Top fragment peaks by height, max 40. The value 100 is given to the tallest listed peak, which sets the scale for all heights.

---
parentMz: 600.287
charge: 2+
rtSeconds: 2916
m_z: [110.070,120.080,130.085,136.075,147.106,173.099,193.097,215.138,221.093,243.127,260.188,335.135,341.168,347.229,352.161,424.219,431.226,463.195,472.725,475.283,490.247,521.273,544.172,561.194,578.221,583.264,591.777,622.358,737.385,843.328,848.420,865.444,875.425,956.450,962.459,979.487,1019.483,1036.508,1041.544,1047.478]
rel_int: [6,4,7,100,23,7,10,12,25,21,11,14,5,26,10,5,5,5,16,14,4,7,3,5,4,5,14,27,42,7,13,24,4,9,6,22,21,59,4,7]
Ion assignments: 136.075: imm(Y), 1036.508: y9, 737.385: y6, 622.358: y5, 347.229: y3, 221.093: b2, 865.444: y7, 979.487: y8, 1019.483: y9-NH3, 335.135: b3, 591.777: precursor-NH3 2+, 848.420: y7-NH3, 193.097: a2, 130.085: y1-NH3, 962.459: y8-NH3, 463.195: b4, 561.194: b5-NH3, 424.219: y7-H2O 2+, 490.247: y8 2+, 578.221: b5, 120.080: imm(F)
Candidate: YGNQDFQSIK, secure
Chemical formula: C53H78N14O18 | Calculated monoisotopic mass: 1198.5619 Da | Share of listed intensity explained: 71% | Precursor neutral mass: 1198.559 Da

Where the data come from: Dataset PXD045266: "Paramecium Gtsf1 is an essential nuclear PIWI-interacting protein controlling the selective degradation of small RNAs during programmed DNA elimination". Taxon: Paramecium triaurelia. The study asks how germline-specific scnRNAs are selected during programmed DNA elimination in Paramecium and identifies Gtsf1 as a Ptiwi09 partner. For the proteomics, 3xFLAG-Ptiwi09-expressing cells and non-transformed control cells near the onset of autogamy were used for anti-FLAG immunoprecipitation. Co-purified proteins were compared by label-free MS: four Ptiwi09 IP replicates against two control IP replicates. Recorded for this sample: strain: 51; material: whole cells; time: about 1.5 h before onset of autogamy; extract: anti-FLAG immunoprecipitation. The peptides result from digestion with trypsin. Acquired on LTQ Orbitrap Elite.